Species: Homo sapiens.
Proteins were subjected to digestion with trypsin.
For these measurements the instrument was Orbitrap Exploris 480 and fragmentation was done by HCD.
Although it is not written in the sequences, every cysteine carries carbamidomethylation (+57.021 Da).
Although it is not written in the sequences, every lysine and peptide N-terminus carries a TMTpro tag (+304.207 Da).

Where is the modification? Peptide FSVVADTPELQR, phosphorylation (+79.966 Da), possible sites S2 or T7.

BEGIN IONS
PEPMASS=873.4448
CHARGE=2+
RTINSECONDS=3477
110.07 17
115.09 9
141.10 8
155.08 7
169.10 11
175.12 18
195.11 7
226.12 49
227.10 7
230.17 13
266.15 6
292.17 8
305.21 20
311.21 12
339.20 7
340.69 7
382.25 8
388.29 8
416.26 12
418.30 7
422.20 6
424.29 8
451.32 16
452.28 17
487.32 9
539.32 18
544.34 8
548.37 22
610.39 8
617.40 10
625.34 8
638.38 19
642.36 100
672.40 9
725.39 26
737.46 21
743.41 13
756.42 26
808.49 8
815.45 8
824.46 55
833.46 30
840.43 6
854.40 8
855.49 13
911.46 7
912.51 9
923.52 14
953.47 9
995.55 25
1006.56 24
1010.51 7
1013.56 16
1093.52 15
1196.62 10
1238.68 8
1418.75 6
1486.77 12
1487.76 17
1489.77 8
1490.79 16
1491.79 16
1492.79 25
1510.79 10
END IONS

Placement on T7 fits b2 at 539.32, b3 at 638.38 and b4 at 737.46; placement on S2 does not. FSVVADT[Phospho]PELQR, modified at T7.

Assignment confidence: near certain
Peak annotations:
175.12 y1
227.10 int(PE)
305.21 whole tag
416.26 y3
424.29 a1
452.28 b1
539.32 b2
610.39 a3
625.34 y5-NH3
638.38 b3
642.36 y5
725.39 y6-H3PO4
737.46 b4
808.49 b5
824.46 parent-H3PO4^2+
840.43 y7-H3PO4
911.46 y8-H3PO4
923.52 b6
1006.56 b7-H3PO4
1196.62 y11-H3PO4